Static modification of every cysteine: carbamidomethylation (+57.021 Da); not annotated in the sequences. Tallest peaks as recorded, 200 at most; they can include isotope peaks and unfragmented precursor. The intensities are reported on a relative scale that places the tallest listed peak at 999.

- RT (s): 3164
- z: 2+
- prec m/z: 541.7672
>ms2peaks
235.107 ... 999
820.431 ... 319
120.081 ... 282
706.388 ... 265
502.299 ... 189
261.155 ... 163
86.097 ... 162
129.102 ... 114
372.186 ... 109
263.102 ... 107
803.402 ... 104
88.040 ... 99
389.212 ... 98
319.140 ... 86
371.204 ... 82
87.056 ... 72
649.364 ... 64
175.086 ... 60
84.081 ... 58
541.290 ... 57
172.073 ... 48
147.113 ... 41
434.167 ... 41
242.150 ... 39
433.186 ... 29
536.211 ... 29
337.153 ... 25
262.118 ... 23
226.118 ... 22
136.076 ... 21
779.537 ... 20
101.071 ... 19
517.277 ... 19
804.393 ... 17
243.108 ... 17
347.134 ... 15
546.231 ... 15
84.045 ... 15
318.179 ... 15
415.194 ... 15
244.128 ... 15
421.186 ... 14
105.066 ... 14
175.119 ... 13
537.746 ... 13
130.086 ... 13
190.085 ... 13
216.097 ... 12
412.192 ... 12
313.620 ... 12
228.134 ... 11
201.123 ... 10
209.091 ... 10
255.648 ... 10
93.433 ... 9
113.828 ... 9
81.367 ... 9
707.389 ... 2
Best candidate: DFNGFLQNK 0.99
Modified residues: none | Formula: C49H71N13O15 | Mass error: +0.5 ppm | Matched intensity: 88% | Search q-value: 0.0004 | Protein match: BDBT FKBP like N-terminal domain-containing protein (GSPATT00002579001, A0DQ62)
Peak annotations:
147.113 y1
261.155 y2
389.212 y3
502.299 y4
649.364 y5
706.388 y6
820.431 y7
263.102 b2
434.167 b4
129.102 y1-H2O
130.086 y1-NH3
244.128 y2-NH3
371.204 y3-H2O
372.186 y3-NH3
803.402 y7-NH3
88.040 a1
235.107 a2
172.073 internal NG
242.150 internal LQ
243.108 internal QN
262.118 internal FN
318.179 internal GFL
319.140 internal FNG
84.045 imm. Q-NH3
84.081 imm. K-NH3
86.097 imm. L/I
87.056 imm. N
101.071 imm. Q
120.081 imm. F
707.389 y6 iso1

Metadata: The sample was sourced from Paramecium tetraurelia. Digestion of the proteins employed trypsin. Analysis was carried out on timsTOF Pro 2.